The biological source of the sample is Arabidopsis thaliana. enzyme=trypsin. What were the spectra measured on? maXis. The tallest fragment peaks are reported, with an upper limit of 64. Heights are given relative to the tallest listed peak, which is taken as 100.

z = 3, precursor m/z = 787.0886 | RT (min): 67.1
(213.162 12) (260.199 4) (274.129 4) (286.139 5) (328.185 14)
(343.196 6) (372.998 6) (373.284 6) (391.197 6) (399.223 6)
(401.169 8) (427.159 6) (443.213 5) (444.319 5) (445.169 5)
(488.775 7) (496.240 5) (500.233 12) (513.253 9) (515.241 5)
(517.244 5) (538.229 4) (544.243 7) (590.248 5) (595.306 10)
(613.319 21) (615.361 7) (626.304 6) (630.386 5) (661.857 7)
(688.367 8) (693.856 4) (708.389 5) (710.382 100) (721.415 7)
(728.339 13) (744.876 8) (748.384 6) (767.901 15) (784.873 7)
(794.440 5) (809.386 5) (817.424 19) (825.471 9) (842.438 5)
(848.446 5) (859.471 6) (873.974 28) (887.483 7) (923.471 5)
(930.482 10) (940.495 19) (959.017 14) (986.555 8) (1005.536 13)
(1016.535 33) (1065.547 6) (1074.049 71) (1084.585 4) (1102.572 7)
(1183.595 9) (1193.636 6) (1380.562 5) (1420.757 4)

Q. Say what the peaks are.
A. [(213.162, "b2"), (260.199, "y2"), (286.139, "int(N(+0.98)GL)"), (328.185, "b3"), (373.284, "y3"), (399.223, "int(N(+0.98)GLL)"), (401.169, "int(LDN(+0.98)G)"), (443.213, "b4"), (444.319, "y4"), (500.233, "b5"), (595.306, "b6-H2O"), (613.319, "b6"), (630.386, "y6"), (661.857, "y12^2"), (708.389, "b7-H2O"), (710.382, "y13^2"), (767.901, "y14^2"), (817.424, "y15^2"), (825.471, "b8"), (873.974, "y16^2"), (923.471, "b9-NH3"), (940.495, "b9"), (959.017, "y18^2"), (1016.535, "y19^2"), (1065.547, "y20-NH3^2"), (1074.049, "y20^2")]

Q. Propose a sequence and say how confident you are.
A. VLDN(+0.98)GLLVDPHDQQAIADALLK, probability 99%

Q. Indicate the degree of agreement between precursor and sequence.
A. Since the calculated m/z is 787.0883, the error works out to +0.4 ppm.

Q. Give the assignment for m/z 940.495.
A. Ion: b9. m/z: 940.495. Corresponds to the first 9 residues (VLDNGLLVD), charge 1+.